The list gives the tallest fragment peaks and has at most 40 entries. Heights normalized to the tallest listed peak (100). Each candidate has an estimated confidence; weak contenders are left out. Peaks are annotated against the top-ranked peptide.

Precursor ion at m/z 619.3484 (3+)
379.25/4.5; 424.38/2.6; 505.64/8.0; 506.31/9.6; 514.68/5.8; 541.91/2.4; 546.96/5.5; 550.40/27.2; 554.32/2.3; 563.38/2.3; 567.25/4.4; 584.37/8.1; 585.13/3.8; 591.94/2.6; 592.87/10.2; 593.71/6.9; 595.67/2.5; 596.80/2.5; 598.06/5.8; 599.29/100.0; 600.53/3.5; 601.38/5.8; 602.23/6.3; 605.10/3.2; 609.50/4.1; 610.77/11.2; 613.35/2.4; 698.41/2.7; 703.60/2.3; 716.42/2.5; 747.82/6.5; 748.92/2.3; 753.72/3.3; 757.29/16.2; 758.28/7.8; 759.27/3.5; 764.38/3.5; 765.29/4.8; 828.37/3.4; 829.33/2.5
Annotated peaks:
505.64,b8-H2O^2+
550.40,b9^2+
599.29,b10^2+
757.29,y7
758.28,y7 isotope
764.38,b6
828.37,y8
Proposed sequence: (cam)-IHFPLVTYAPIISAEK, outside chance, 30%; else IH(cam)FPLVTYAPIISAEK, outside chance, 5%
Positional isomers that this scan does not fully resolve.
Measured neutral mass: 1855.023 Da

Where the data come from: Peptides were generated by digestion with trypsin. Fragmentation by CID. Expect fragment mass errors of up to 0.5 m/z.